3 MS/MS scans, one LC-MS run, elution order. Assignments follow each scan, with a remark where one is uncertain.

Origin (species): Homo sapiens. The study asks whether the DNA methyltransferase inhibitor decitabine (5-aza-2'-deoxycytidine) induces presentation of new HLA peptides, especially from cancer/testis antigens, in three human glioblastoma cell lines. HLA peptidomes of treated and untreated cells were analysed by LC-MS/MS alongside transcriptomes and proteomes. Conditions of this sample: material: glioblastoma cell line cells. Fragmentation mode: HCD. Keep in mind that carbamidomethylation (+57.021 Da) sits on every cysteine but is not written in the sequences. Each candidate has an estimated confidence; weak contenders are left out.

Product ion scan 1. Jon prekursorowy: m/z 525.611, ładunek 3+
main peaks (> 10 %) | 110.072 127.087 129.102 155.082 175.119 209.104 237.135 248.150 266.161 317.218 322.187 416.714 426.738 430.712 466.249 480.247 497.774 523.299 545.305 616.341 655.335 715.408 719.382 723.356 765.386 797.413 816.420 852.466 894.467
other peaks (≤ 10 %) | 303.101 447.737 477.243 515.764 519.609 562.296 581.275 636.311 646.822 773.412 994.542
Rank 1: HKWEAAHVAEQLR - 99%
Mods: none
Identified fragments: Imm-H (110.072); y5 (616.341); b7++ (430.712); y6 (715.408); y11++ (655.335); y12++ (719.382); b8++ (480.247); b2 (266.161); y7++ (426.738); b6 (723.356); y4 (545.305); y1 (175.119); y7 (852.466); int AH (209.104); int HV (237.135); y9++ (497.774); b2-H2O (248.150); precursor-H2O+++ (519.609); y11-NH3++ (646.822); y10++ (562.296); y9 (994.542); b9++ (515.764)

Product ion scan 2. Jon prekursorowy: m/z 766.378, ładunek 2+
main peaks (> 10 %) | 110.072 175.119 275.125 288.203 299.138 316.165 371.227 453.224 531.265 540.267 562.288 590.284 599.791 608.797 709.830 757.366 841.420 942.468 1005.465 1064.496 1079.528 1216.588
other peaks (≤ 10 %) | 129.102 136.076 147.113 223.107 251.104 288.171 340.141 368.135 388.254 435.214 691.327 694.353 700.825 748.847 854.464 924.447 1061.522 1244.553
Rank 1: EWHHSHTDITLR - 50%; or something else - 50%
Identified fragments: Imm-H (110.072); precursor-H2O++ (757.366); y2 (288.203); y1 (175.119); b10 (1244.553)

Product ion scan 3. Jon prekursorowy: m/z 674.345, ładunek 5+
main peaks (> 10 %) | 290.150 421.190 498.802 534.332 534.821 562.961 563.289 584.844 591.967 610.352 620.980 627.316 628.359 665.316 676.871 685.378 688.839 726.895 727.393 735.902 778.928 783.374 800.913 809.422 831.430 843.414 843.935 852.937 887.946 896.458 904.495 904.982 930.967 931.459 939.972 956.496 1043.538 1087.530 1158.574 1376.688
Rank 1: AFAMIIDKLEEDISSSM[+15.9949]TNSTAASRPPVTLR - 90%
Mods: oxidation on M17; Organism: Homo sapiens
Identified fragments: y12++ (628.359); b3 (290.150); y14++ (735.902); y11++ (584.844); y17++ (896.458); y13++ (685.378); y18++ (939.972); y15++ (809.422); y9++ (498.802); y16++ (852.937); b4 (421.190); y14-NH3++ (727.393); b12 (1376.688); y18-NH3++ (931.459); y18-H2O++ (930.967); y17-NH3++ (887.946); y16-H2O++ (843.935); y15-NH3++ (800.913); b12++ (688.839); y14-H2O++ (726.895); y13-NH3++ (676.871)